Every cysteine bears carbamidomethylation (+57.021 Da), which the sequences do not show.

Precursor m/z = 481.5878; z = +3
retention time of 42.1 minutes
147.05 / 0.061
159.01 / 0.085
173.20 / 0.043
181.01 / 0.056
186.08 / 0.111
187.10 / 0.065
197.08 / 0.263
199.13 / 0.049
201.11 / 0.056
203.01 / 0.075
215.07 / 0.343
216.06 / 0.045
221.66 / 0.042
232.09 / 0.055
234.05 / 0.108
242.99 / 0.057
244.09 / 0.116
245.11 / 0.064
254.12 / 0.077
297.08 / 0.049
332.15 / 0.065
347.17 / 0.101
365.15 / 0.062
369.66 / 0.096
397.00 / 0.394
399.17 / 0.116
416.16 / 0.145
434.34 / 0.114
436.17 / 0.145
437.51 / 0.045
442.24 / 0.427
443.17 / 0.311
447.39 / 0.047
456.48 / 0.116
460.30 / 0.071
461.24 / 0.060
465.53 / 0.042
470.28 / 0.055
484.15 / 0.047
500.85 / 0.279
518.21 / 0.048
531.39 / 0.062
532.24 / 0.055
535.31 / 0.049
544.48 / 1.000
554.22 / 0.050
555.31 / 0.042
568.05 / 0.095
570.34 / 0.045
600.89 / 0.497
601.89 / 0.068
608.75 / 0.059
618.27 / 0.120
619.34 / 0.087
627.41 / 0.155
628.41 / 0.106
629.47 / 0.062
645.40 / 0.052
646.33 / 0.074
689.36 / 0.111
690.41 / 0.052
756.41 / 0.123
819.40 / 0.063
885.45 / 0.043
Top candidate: EILSDEEGKPIGR (confident)
Theoretical neutral mass: 1441.7413 Da; Mass error: +0.2 ppm; Explained intensity: 42%; Species: Filifactor alocis; Neutral mass: 1441.742 Da; Order not shown by the fragments: E1-I2, P10-I11, G12-R13
Annotated peaks: 544.48 -> y10^2, 600.89 -> y11^2, 442.24 -> y4, 215.07 -> a2, 500.85 -> y9^2, 627.41 -> y6, 756.41 -> y7, 434.34 -> y8-H2O^2, 369.66 -> y7-H2O^2, 242.99 -> b2, 232.09 -> y2, 570.34 -> y5, 885.45 -> y8

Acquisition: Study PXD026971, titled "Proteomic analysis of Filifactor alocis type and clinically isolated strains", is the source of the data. Sample: Filifactor alocis. The study compares the whole proteomes of a Filifactor alocis reference strain and nine clinical oral isolates by label-free quantification, in triplicate cultures per strain. Strains carrying the RTX toxin gene ftxA are compared with strains lacking it. Sample details: material: cells; medium: fastidious anaerobe agar; time: 3 days; extract: tryptic digest (PreOmics iST). The protease here was trypsin. Run on Orbitrap Fusion, fragmented with HCD. Fragment masses are of low resolution, good to about 0.5 m/z.